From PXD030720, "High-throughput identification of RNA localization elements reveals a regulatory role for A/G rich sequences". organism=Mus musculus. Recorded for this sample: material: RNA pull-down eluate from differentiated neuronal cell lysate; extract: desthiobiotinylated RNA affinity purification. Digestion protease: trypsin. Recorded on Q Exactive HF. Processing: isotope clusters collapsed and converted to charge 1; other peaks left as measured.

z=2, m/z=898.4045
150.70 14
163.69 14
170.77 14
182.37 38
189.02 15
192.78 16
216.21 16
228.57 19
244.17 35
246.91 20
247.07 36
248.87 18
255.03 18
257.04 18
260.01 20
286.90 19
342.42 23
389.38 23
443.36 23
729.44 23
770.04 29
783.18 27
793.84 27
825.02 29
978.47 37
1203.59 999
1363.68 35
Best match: MDTSGTPQTTADSATSPK
Posterior probability: 60%
Matched peaks:
150.70 14 [none]
163.69 14 [none]
170.77 14 [none]
182.37 38 [none]
189.02 15 [none]
192.78 16 [none]
216.21 16 [none]
228.57 19 [none]
244.17 35 [y2+]
246.91 20 [none]
247.07 36 [b2+]
248.87 18 [none]
255.03 18 [none]
257.04 18 [none]
260.01 20 [none]
286.90 19 [none]
342.42 23 [none]
389.38 23 [none]
443.36 23 [none]
729.44 23 [none]
770.04 29 [none]
783.18 27 [none]
793.84 27 [none]
825.02 29 [none]
978.47 37 [y10+]
1203.59 999 [y12+]
1363.68 35 [none]